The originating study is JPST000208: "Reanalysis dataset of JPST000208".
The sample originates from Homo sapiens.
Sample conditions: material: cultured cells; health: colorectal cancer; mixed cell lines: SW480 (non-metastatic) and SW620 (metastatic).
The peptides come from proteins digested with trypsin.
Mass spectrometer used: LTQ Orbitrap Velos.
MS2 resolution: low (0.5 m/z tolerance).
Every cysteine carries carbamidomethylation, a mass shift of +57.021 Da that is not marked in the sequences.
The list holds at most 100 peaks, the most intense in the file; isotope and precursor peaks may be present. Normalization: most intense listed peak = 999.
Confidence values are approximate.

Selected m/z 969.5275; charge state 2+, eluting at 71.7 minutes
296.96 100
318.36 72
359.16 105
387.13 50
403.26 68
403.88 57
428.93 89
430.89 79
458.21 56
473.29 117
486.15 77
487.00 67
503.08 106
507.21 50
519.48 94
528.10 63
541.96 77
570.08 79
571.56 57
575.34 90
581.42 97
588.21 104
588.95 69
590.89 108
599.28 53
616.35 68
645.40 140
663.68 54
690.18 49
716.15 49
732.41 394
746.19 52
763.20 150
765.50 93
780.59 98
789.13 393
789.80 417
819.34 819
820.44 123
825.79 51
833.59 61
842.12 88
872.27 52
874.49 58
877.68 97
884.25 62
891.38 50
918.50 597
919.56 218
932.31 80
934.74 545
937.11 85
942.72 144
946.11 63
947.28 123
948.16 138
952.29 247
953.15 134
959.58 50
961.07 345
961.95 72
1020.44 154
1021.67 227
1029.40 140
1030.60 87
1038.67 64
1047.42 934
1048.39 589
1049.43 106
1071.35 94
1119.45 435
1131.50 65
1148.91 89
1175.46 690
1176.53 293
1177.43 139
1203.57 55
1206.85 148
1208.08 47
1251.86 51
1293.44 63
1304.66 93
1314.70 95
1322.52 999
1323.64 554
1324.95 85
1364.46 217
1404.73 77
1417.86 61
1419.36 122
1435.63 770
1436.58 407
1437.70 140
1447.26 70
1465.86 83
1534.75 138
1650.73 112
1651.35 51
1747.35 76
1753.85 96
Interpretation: GQAFVIFKEVSSATNALR
Match probability: 99%
Mods: none
Calculated mass: 1937.0371 Da
Mass error: +1.7 ppm
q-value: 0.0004
Labelled peaks:
359.16	y(3)
473.29	y(4)
645.40	y(6)
732.41	y(7)
819.34	y(8)
918.50	y(9)
1047.42	y(10)
1175.46	y(11)
1322.52	y(12)
1435.63	y(13)
1534.75	y(14)
403.88	b(4)
503.08	b(5)
616.35	b(6)
763.20	b(7)
891.38	b(8)
1020.44	b(9)
1119.45	b(10)
1293.44	b(12)
1364.46	b(13)
1465.86	b(14)
1650.73	b(16)
1029.40	y(10)-H2O
1304.66	y(12)-H2O
1417.86	y(13)-H2O
387.13	b(4)-NH3
486.15	b(5)-NH3
599.28	b(6)-NH3
746.19	b(7)-NH3
874.49	b(8)-NH3
588.21	a(6) or y(11)++
820.44	y(8) 13C
919.56	y(9) 13C
1048.39	y(10) 13C
1176.53	y(11) 13C
1323.64	y(12) 13C
1436.58	y(13) 13C